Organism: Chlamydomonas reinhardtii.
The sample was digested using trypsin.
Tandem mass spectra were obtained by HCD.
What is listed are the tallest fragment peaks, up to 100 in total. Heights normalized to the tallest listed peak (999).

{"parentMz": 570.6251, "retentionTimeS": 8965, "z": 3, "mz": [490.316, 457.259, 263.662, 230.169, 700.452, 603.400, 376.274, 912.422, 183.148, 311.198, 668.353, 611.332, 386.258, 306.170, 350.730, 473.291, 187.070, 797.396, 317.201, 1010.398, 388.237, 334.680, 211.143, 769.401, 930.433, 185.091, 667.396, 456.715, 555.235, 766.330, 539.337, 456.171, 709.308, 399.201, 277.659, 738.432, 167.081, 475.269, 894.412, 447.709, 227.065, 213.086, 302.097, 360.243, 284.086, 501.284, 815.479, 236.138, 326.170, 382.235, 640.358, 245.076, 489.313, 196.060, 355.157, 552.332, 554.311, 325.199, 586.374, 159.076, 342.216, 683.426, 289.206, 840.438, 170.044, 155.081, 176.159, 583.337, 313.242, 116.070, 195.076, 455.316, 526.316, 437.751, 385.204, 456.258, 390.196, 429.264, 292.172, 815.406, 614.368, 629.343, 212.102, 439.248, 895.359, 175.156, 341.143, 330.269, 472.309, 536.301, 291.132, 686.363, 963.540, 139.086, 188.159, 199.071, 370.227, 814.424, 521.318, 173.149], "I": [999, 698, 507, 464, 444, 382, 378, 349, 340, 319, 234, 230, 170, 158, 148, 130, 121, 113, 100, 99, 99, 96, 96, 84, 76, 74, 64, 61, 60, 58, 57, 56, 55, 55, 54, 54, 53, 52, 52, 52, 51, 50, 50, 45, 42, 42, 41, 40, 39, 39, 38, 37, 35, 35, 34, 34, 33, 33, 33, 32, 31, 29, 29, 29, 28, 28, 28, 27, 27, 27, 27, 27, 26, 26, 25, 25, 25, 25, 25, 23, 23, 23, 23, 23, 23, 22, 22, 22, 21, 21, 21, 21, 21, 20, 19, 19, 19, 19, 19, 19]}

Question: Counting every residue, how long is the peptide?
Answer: Its length is 12 residues.

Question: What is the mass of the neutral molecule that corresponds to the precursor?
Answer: 1708.853 Da [(m/z − 1.00728) × 3].

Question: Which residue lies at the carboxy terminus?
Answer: It is lysine (K).

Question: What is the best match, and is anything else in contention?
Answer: [+229.1629]-SAS[+79.9663]PGGEDPLNK[+229.1629] 99%

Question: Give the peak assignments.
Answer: 155.081 is int. PG; 159.076 is int. GE-CO; 183.148 is int. PL-CO; 185.091 is int. DP-CO; 187.070 is int. GE; 211.143 is int. PL; 212.102 is int. PGG; 213.086 is int. DP; 227.065 is int. ED-H2O; 230.169 is intact tag; 245.076 is int. ED; 284.086 is int. GED-H2O; 289.206 is a1; 302.097 is int. GED; 317.201 is b1; 326.170 is int. DPL; 341.143 is int. PGGE; 342.216 is y4-NH3 2+; 350.730 is y4 2+; 360.243 is a2; 370.227 is b2-H2O; 376.274 is y1; 388.237 is b2; 456.171 is int. PGGED; 457.259 is b3-H3PO4; 472.309 is y2-H2O; 473.291 is y2-NH3; 490.316 is y2; 554.311 is b4-H3PO4; 555.235 is b3; 586.374 is y3-NH3; 603.400 is y3; 611.332 is b5-H3PO4; 668.353 is b6-H3PO4; 683.426 is y4-NH3; 700.452 is y4; 709.308 is b5; 766.330 is b6; 797.396 is b7-H3PO4; 815.479 is y5; 912.422 is b8-H3PO4; 1010.398 is b8

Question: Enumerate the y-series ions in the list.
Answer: y1, y2, y3, y4 and y5.